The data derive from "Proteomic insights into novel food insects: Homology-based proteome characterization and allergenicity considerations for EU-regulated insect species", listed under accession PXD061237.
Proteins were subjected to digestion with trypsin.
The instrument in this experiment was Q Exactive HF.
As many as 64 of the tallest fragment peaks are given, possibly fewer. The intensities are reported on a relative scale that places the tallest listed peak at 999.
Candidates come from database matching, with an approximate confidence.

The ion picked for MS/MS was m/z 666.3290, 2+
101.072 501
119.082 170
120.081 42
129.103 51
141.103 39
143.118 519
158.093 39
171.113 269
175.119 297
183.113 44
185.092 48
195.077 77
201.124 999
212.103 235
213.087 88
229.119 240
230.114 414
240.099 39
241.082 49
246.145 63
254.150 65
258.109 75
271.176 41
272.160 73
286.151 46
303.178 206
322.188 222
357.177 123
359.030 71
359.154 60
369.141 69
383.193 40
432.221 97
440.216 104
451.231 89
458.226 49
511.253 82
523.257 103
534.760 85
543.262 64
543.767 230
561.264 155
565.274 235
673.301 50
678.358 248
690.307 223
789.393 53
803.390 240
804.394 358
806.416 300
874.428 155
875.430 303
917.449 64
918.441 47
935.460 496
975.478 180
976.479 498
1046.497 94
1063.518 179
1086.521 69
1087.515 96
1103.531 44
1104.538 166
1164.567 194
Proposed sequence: DIQTALEEEQR 99%
Modified residues: none; Elemental formula: C54H90N16O23; Calculated monoisotopic mass: 1330.6365 Da; Precursor mass error: +5.2 ppm; Matched intensity: 35%; Bond coverage: 9 of 10; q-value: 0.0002; Residues the ladder does not order: D1-I2
Fragment assignments: 101.072 is Imm-Q, 158.093 is y1-NH3, 175.119 is y1, 201.124 is a2, 229.119 is b2, 286.151 is y2-NH3, 303.178 is y2, 357.177 is b3, 432.221 is y3, 440.216 is b4-H2O, 458.226 is b4, 511.253 is b5-H2O, 561.264 is y4, 690.307 is y5, 803.390 is y6, 874.428 is y7, 975.478 is y8, 1103.531 is y9